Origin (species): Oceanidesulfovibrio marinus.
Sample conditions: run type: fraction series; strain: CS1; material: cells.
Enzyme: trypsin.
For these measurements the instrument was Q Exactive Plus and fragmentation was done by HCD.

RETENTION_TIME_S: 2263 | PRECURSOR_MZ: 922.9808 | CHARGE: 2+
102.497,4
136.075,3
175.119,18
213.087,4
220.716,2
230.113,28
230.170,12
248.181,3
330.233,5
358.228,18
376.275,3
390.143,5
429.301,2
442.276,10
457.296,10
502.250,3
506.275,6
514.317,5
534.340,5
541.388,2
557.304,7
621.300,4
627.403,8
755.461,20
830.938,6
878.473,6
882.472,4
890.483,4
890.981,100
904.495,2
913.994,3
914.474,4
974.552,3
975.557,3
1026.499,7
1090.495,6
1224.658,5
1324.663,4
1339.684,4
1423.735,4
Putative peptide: [TMT6plex]-QVGLQPAWDDM[Oxidation]AIR
Match probability: 0.99
Mods: a TMT 6/10/11-plex tag on the N-terminus and oxidation on M11 | Calculated monoisotopic mass: 1843.9454 Da | Mass error: +0.9 ppm | Share of listed intensity explained: 73% | Bonds covered: 8 of 13 | Residues whose order the peaks leave open: P6-D9, M11-I13
Fragment ions: y(1) at 175.119, tag ion at 230.170, a(1) at 330.233, b(1) at 358.228, a(2) at 429.301, y(4)-CH4SO at 442.276, b(2) at 457.296, y(4) at 506.275, b(3) at 514.317, y(5)-CH4SO at 557.304, y(5) at 621.300, b(4) at 627.403, b(5) at 755.461, parent-CH4SO++ at 890.981, parent-NH3++ at 914.474, y(9)-CH4SO at 1026.499, y(9) at 1090.495, b(9) at 1224.658, y(12)-CH4SO at 1324.663, b(10) at 1339.684, y(13)-CH4SO at 1423.735